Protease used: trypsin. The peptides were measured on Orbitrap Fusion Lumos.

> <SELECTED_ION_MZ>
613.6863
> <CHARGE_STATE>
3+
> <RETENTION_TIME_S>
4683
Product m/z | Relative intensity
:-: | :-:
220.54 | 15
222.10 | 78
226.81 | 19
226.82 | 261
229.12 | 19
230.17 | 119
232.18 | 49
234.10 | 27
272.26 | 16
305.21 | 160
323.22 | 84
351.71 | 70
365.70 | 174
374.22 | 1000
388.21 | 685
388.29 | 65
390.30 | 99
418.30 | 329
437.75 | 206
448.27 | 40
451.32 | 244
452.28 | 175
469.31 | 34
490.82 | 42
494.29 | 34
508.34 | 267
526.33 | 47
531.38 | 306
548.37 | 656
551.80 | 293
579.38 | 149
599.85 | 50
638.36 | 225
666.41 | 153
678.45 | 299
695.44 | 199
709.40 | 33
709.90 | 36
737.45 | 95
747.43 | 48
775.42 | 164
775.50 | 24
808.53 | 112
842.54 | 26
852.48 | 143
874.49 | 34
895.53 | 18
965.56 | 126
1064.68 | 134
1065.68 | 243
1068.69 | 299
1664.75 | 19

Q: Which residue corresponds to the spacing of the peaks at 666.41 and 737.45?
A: gap=71.04; residue=alanine (A); residue mass=71.04

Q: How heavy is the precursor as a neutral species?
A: 1838.037 Da. Working: subtract the proton mass 1.00728 from the m/z, then multiply by 3.

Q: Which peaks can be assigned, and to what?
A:
305.21 → cleaved tag
388.21 → b3^2+
437.75 → b4^2+
451.32 → y1
452.28 → b1
494.29 → b5^2+
508.34 → y2
551.80 → b6^2+
579.38 → y3
638.36 → b2
666.41 → y4
737.45 → y5
747.43 → a3
775.42 → b3
852.48 → y6
874.49 → b4
965.56 → y7

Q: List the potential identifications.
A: (tmtpro)-FWHVLDASAGK(tmtpro) (prob. 99%)